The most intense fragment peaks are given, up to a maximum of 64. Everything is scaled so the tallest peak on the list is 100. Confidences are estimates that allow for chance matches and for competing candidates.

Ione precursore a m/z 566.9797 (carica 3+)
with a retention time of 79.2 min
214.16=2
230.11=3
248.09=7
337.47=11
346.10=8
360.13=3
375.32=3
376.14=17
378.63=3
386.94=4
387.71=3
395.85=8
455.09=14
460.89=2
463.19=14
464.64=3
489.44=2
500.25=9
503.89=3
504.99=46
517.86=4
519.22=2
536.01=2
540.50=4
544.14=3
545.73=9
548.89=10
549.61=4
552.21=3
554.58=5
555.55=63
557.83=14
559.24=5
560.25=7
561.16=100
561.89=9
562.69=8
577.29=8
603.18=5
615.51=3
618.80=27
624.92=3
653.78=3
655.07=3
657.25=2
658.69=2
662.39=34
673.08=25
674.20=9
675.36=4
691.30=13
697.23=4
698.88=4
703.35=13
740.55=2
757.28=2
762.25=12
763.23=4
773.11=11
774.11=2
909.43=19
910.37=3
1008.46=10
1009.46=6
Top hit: [+229.1629]-QQEFFVNNSK[+229.1629]
Probability correct: 99%
Close rivals: none
Elemental formula: C71[13C]8H121N17[15N]2O22
Theoretical neutral mass: 1697.9143 Da
Mass error: +1.8 ppm
Bonds covered: 6 of 9
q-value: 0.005
From protein: Disheveled-associated activator of morphogenesis 1 (Daam1, Q8BPM0)
Protein positions: 655-664
Taxon: Mus musculus
Precursor neutral mass: 1697.917 Da
Peaks accounted for: 376.14 y1 +K[+229.1629], 463.19 y2 +S, 577.29 y3 +N, 691.30 y4 +N, 346.10 y4 2+, 395.85 y5 2+ +V, 762.25 b4, 909.43 b5 +F, 455.09 b5 2+, 1008.46 b6 +V, 504.99 b6 2+, 561.89 b7 2+ +N, 618.80 b8 2+ +N, 662.39 b9 2+ +S, 559.24 y3-H2O, 560.25 y3-NH3, 561.16 precursor-H2O 3+, 763.23 b4 isotope, 910.37 b5 isotope, 1009.46 b6 isotope

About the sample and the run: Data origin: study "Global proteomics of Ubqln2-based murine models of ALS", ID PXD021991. Species in the dataset: Homo sapiens and Mus musculus. Sample conditions: material: hippocampus; tmt channels: Ubqln2 knockout and wild type littermates mixed; method: TMT10-plex SPS-MS3, Orbitrap Fusion; fraction: 8. Digestion was done with trypsin. The peptide ions were fragmented by CID. Fragment m/z values are accurate only to about 0.5.